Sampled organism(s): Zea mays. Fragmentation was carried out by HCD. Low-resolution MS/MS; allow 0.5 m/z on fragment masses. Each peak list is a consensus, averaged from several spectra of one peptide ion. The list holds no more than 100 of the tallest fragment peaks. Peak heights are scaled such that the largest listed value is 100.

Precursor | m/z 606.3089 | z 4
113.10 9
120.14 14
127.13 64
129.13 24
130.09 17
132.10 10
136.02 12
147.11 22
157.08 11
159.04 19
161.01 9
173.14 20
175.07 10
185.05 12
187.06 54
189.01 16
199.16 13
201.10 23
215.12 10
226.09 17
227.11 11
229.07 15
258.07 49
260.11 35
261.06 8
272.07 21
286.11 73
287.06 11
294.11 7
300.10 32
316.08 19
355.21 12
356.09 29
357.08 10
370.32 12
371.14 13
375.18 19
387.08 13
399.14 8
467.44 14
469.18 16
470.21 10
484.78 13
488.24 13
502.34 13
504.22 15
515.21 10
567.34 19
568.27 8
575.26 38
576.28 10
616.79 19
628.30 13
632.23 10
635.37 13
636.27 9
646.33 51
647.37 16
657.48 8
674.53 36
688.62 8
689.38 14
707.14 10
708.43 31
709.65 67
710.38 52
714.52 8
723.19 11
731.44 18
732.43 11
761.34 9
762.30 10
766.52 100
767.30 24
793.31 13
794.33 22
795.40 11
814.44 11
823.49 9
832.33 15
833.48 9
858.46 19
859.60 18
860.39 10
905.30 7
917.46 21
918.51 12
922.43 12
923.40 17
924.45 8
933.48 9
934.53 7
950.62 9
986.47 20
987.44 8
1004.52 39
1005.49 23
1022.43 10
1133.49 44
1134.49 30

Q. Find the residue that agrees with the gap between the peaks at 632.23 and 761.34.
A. With a residue mass of 129.04, glutamate (E) matches the gap of 129.11.

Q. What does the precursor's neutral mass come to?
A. In daltons, 2421.206, from (m/z − 1.00728) × 4.

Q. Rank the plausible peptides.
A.
* FAHLYEAGEDKDLSSLASIDLK, very strong, 98%

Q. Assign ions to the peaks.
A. 136.02: immonium Y | 147.11: y1 | 201.10: b2-18 | 260.11: y2 | 356.09: b3 | 375.18: y3 | 469.18: b4 | 488.24: y4 | 567.34: b10^2+ | 575.26: y5 | 576.28: y5 13C | 628.30: y6-18 | 632.23: b5 | 646.33: y6 | 647.37: y6 13C | 688.62: b12^2+ | 761.34: b6 | 832.33: b7 or b15^2+ | 933.48: y9 | 1133.49: b10 | 1134.49: b10 13C

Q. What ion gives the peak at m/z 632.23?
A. m/z 632.23 is labelled b5, which refers to the first 5 residues (FAHLY), charge 1+.

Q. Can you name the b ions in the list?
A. b3, b4, b5, b6, b10 and b12.

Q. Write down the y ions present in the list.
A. y1, y2, y3, y4, y5, y6 and y9.